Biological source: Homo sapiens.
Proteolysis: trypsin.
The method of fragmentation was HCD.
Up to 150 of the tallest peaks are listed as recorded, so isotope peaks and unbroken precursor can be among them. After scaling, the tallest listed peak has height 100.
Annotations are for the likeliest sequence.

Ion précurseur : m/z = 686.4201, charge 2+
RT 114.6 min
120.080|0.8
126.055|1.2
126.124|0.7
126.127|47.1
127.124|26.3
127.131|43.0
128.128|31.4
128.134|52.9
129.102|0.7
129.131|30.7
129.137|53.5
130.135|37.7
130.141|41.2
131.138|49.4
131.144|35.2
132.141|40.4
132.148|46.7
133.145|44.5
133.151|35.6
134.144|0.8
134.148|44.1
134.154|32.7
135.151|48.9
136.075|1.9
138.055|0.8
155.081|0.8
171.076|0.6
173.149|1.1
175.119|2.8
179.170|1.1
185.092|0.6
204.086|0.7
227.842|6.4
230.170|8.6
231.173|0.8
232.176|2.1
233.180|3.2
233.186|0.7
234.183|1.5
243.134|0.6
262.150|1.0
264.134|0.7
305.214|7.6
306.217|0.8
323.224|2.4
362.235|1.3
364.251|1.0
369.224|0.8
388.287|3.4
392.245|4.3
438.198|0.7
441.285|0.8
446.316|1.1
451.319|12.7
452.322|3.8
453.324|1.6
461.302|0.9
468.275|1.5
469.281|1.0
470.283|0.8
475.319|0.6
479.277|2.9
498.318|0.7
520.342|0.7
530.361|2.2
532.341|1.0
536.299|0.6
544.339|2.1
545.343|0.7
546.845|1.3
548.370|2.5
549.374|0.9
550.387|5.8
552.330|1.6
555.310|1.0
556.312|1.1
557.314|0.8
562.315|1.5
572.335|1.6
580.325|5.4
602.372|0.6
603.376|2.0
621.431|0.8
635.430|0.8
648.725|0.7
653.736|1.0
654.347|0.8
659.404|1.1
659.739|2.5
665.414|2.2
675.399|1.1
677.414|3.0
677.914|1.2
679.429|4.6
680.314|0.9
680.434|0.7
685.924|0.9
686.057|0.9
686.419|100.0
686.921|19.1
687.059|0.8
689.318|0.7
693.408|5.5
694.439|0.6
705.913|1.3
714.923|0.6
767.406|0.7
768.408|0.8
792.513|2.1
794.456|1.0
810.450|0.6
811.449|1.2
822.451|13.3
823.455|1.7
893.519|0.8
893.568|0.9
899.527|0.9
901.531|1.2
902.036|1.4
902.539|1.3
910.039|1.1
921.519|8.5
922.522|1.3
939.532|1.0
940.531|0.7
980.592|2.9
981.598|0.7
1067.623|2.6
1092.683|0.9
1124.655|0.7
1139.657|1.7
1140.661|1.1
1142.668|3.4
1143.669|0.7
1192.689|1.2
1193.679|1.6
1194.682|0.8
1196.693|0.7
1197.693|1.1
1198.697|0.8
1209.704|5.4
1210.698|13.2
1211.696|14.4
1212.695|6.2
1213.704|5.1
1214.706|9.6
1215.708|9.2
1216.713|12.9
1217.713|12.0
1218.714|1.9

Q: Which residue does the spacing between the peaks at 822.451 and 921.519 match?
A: With a residue mass of 99.068, valine (V) matches the gap of 99.068.

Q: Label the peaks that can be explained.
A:
mz,ion
126.124,reporter
126.127,reporter
127.124,reporter
127.131,reporter
128.128,reporter
128.134,reporter
129.131,reporter
129.137,reporter
130.135,reporter
130.141,reporter
131.138,reporter
131.144,reporter
132.141,reporter
132.148,reporter
133.145,reporter
133.151,reporter
134.144,reporter
134.148,reporter
134.154,reporter
135.151,reporter
305.214,whole tag
306.217,whole tag M+1
364.251,a1
392.245,b1
451.319,y1
452.322,y1 M+1
453.324,y1 M+2
479.277,b2
550.387,y2
552.330,a3
562.315,b3-H2O
580.325,b3
665.414,a4
675.399,b4-H2O
677.414,p-H2O 2+
677.914,p-H2O 2+ M+1
679.429,y3
680.434,y3 M+1
686.419,p 2+
686.921,p 2+ M+1
693.408,b4
792.513,y4
794.456,a5
822.451,b5
823.455,b5 M+1
893.519,a6
893.568,y5
921.519,b6
922.522,b6 M+1
980.592,y6
981.598,y6 M+1

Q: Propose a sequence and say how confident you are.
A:
#1 (+304.21)-SSTLEVK(+304.21) - 0.99